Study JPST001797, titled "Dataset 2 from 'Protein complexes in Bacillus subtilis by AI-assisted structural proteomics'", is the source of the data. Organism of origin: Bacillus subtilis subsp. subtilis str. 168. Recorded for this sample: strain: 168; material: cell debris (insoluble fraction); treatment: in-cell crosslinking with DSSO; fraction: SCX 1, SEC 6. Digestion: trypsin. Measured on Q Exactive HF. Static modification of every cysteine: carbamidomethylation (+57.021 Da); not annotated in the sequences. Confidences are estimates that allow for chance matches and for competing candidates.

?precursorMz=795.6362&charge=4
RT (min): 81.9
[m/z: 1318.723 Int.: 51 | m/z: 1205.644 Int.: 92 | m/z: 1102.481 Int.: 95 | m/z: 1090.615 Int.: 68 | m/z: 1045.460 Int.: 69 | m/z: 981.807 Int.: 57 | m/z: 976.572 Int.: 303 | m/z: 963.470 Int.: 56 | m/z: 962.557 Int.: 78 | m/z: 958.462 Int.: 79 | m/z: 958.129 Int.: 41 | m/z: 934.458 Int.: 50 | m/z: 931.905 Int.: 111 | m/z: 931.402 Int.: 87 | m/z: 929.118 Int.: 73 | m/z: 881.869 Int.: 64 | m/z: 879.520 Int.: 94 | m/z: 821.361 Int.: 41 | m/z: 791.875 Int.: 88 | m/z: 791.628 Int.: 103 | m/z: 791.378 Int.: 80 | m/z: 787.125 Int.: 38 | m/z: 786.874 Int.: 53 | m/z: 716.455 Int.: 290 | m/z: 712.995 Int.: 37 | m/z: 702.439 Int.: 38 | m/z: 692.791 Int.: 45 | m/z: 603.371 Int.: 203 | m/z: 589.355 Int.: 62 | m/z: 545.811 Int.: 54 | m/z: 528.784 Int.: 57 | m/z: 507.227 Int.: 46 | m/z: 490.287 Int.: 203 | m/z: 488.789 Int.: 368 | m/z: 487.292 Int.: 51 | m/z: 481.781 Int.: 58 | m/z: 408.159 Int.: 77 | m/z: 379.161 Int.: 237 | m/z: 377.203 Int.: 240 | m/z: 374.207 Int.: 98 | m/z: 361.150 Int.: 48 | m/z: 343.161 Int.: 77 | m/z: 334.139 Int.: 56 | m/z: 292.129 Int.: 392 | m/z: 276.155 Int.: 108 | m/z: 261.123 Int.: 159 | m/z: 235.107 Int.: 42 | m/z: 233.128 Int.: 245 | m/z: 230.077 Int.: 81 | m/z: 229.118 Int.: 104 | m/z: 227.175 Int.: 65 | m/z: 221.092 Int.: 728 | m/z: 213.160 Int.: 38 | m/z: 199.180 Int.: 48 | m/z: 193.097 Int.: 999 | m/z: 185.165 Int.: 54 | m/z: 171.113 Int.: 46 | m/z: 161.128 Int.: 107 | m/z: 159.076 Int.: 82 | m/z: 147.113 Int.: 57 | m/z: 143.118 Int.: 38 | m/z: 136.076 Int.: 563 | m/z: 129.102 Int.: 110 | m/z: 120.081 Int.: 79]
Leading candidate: GYASPYM[Oxidation]VTDSDKMEAVLENPYILITDK (low); or GYASPYMVTDSDKM[Oxidation]EAVLENPYILITDK (low)
The site of the modification is ambiguous.
Protein: 60 kDa chaperonin (cpn60, A9LHY1) | Position in protein: 106-133
Peak assignments for the leading candidate:
- y1-H2O, 129.102
- immonium Y, 136.076
- internal-AV-CO, 143.118
- y1, 147.113
- internal-AS, 159.076
- internal-AV, 171.113
- internal-VL-CO, 185.165
- a2, 193.097
- internal-IL-CO, 199.180
- internal-VL, 213.160
- b2, 221.092
- internal-IL, 227.175
- internal-PY-CO, 233.128
- internal-YA, 235.107
- internal-PY, 261.123
- b3, 292.129
- b4-H2O, 361.150
- internal-PYI, 374.207
- b4, 379.161
- internal-PYM[Oxidation], 408.159
- y8 2+, 481.781
- internal-PYIL, 487.292
- internal-PYM[Oxidation]V, 507.227
- y5, 589.355
- y6, 702.439
- precursor-NH3 4+, 791.378
- precursor-NH3 4+ 13C, 791.628
- precursor-NH3 4+ 13C2, 791.875
- b16 2+, 881.869
- b17 2+, 931.402
- b17 2+ 13C, 931.905
- y24 3+, 934.458
- y8, 962.557
- y25 3+, 963.470
- y10, 1205.644
- y11, 1318.723